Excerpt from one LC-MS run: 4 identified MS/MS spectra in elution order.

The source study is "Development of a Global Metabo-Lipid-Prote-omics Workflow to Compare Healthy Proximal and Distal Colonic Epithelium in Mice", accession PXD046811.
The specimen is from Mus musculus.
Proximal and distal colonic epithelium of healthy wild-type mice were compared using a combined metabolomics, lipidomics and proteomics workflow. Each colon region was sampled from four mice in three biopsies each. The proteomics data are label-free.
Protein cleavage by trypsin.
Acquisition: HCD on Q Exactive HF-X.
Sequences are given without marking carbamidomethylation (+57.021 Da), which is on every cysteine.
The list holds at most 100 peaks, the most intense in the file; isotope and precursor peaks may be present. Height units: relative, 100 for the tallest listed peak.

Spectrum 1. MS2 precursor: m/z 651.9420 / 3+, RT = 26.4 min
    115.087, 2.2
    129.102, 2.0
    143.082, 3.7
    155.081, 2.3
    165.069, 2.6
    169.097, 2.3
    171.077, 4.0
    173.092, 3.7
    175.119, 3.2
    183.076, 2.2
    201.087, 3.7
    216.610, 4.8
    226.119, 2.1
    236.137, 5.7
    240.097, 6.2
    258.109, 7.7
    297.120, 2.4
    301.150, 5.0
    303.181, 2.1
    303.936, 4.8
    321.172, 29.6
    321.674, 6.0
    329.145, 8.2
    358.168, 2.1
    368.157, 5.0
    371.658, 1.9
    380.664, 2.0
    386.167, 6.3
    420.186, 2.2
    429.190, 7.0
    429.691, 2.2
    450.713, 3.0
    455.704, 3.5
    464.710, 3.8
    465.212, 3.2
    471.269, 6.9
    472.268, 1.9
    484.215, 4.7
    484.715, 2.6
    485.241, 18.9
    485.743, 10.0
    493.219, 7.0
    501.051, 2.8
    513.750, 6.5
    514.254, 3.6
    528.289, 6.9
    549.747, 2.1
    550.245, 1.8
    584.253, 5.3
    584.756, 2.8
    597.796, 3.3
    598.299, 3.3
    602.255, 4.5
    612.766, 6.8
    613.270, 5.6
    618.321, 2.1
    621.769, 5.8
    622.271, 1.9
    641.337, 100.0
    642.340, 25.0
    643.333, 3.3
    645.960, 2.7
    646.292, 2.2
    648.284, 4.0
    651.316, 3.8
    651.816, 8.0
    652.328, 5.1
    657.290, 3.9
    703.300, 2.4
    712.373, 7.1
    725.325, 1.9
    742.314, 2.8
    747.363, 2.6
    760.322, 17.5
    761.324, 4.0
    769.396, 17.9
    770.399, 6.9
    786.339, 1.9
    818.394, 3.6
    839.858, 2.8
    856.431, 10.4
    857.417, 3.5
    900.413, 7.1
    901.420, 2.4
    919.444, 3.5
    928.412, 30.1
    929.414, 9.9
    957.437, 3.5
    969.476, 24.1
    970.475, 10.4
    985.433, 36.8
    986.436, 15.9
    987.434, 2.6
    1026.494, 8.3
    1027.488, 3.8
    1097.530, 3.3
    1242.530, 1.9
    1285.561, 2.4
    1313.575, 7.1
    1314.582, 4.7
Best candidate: M[+15.9949]QNDSAENETAEGEEKR
Assignment confidence: fairly high, 90%
Close rivals: none
Ion assignments:
| m/z | ion |
|---|---|
| 175.119 | y1 |
| 301.150 | y5-NH3++ |
| 618.321 | y5 |
| 725.325 | y13++ |
| 747.363 | y6 |
| 818.394 | y7 |
| 839.858 | y15++ |
| 919.444 | y8 |

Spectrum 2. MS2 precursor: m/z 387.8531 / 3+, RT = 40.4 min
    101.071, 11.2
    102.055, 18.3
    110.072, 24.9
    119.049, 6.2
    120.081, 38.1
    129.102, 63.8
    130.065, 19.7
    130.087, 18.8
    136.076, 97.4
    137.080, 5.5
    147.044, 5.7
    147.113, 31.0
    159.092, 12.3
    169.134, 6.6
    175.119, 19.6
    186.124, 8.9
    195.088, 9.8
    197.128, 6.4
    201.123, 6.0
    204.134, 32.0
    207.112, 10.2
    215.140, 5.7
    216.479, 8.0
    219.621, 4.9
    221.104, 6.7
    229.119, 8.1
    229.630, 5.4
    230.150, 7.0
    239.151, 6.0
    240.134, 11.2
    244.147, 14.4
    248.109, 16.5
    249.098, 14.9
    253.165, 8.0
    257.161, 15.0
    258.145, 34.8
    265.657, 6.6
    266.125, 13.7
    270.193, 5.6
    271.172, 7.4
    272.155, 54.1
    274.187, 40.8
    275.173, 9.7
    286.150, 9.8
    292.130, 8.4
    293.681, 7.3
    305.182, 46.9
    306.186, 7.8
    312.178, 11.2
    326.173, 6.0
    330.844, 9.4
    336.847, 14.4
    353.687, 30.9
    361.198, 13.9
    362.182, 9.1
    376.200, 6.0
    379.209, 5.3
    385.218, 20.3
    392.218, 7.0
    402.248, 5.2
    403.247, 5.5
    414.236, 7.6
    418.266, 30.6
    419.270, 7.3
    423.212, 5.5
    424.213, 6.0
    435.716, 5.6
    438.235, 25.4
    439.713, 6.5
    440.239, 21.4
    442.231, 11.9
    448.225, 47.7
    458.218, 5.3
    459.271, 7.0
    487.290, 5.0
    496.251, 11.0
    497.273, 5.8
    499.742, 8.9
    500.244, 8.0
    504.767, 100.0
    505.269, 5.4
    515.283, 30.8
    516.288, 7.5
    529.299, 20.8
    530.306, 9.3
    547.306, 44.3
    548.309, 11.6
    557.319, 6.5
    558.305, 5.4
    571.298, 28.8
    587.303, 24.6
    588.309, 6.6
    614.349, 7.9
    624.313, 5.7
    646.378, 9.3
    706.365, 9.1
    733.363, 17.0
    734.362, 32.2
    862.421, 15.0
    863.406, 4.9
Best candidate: YAGHWTGDVR
Assignment confidence: high, 99%
Close rivals: none
Ion assignments:
| m/z | ion |
|---|---|
| 110.072 | Imm-H |
| 136.076 | Imm-Y |
| 137.080 | Imm-Y isotope |
| 159.092 | Imm-W |
| 175.119 | y1 |
| 207.112 | a2 |
| 257.161 | y2-NH3 |
| 274.187 | y2 |
| 292.130 | b3 |
| 435.716 | y7++ |
| 499.742 | y9++ |
| 500.244 | y9++ isotope |
| 733.363 | y6 |
Probably mixed in: TKEGVVEITGK (3+, m/z 387.56): y1 147.113, y2 204.134, b2 230.150, y3 305.182, y4 418.266, b5 515.283, y5 547.306, b6 614.349, y6 646.378

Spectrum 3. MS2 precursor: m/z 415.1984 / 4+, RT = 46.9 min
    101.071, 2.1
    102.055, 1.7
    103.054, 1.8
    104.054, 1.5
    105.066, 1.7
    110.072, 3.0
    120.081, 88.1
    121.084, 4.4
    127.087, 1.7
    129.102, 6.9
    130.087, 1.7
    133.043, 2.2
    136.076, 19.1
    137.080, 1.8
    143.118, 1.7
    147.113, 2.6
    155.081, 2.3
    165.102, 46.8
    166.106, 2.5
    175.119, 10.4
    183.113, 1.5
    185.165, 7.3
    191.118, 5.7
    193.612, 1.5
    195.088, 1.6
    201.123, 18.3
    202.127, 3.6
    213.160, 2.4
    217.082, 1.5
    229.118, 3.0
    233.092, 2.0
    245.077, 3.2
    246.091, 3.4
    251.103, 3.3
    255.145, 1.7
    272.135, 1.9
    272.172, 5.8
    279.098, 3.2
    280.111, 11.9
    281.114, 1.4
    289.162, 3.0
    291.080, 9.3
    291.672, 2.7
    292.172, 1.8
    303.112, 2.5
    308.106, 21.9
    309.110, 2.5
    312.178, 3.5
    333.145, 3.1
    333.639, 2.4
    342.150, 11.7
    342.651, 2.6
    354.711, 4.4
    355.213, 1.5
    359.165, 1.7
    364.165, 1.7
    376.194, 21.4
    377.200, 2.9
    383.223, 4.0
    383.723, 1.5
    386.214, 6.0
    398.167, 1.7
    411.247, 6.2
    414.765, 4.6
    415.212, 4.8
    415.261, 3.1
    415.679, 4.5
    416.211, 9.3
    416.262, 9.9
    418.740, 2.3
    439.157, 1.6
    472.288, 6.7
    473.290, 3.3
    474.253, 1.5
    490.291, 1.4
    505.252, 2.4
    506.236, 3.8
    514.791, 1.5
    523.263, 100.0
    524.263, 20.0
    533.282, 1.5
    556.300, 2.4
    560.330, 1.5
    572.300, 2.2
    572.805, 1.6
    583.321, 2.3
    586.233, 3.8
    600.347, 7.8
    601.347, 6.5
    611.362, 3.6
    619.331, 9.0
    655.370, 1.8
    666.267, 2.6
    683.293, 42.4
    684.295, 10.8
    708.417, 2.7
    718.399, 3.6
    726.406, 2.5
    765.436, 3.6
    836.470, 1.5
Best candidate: GHYNNVSCAVFHPR
Assignment confidence: high, 99%
Close rivals: none
Ion assignments:
| m/z | ion |
|---|---|
| 110.072 | Imm-H |
| 120.081 | Imm-F |
| 121.084 | Imm-F isotope |
| 133.043 | Imm-C(cam) |
| 136.076 | Imm-Y |
| 137.080 | Imm-Y isotope |
| 175.119 | y1 |
| 195.088 | b2 |
| 255.145 | y2-NH3 |
| 272.172 | y2 |
| 556.300 | y4 |
| 586.233 | b5 |
| 655.370 | y5 |
| 726.406 | y6 |

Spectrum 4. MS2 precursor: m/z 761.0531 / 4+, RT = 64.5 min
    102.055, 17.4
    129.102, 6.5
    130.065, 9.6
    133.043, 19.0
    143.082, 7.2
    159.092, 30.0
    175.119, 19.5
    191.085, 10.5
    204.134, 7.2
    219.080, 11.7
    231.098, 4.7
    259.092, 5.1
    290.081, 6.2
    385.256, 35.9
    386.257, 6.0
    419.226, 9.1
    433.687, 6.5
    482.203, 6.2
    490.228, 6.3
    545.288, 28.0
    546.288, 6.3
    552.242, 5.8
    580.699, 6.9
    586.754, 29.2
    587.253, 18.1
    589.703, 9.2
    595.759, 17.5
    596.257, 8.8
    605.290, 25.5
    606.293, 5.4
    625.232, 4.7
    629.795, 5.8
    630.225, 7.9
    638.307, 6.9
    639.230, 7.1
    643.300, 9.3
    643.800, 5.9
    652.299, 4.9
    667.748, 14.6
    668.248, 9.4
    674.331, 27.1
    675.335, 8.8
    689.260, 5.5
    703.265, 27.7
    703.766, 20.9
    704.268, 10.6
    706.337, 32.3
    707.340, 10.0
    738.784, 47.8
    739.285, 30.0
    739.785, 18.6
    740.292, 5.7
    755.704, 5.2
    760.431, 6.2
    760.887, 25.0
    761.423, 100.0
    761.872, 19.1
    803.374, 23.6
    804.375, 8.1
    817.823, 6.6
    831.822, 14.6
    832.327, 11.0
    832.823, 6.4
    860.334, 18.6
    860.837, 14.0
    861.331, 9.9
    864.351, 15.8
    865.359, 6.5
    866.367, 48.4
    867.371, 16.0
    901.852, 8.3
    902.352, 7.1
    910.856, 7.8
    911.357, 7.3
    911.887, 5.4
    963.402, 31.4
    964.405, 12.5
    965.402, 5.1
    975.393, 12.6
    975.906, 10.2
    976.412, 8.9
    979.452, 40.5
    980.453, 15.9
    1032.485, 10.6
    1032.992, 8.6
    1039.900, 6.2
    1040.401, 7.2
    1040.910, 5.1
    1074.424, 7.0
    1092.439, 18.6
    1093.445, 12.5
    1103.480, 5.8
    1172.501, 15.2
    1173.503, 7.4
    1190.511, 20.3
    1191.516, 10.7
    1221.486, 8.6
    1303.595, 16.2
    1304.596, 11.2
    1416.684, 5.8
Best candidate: HRMDACCCSVGAAWGTEECEECPLR
Assignment confidence: high, 99%
Close rivals: none
Ion assignments:
| m/z | ion |
|---|---|
| 102.055 | Imm-E |
| 133.043 | Imm-C(cam) |
| 143.082 | internal AA |
| 159.092 | Imm-W |
| 175.119 | y1 |
| 231.098 | internal TE |
| 259.092 | internal EE |
| 290.081 | internal EC |
| 385.256 | y3 |
| 386.257 | y3 isotope |
| 482.203 | y7++ |
| 545.288 | y4 |
| 546.288 | y4 isotope |
| 580.699 | b9-H2O++ |
| 589.703 | b9++ |
| 630.225 | b10-H2O++ |
| 639.230 | b10++ |
| 667.748 | b11++ |
| 668.248 | b11++ isotope |
| 674.331 | y5 |
| 675.335 | y5 isotope |
| 703.265 | b12++ |
| 703.766 | b12++ isotope |
| 704.268 | b12++ 2nd isotope |
| 738.784 | b13++ |
| 739.285 | b13++ isotope |
| 739.785 | b13++ 2nd isotope |
| 740.292 | b13++ 3rd isotope |
| 803.374 | y6 |
| 804.375 | y6 isotope |
| 831.822 | b14++ |
| 832.327 | b14++ isotope |
| 832.823 | b14++ 2nd isotope |
| 860.334 | b15++ |
| 860.837 | b15++ isotope |
| 861.331 | b15++ 2nd isotope |
| 901.852 | b16-H2O++ |
| 902.352 | b16-H2O++ isotope |
| 910.856 | b16++ |
| 911.357 | b16++ isotope |
| 963.402 | y7 |
| 964.405 | y7 isotope |
| 965.402 | y7 2nd isotope |
| 1039.900 | b18++ |
| 1040.401 | b18++ isotope |
| 1040.910 | b18++ 2nd isotope |
| 1074.424 | y8-H2O |
| 1092.439 | y8 |
| 1093.445 | y8 isotope |
| 1221.486 | y9 |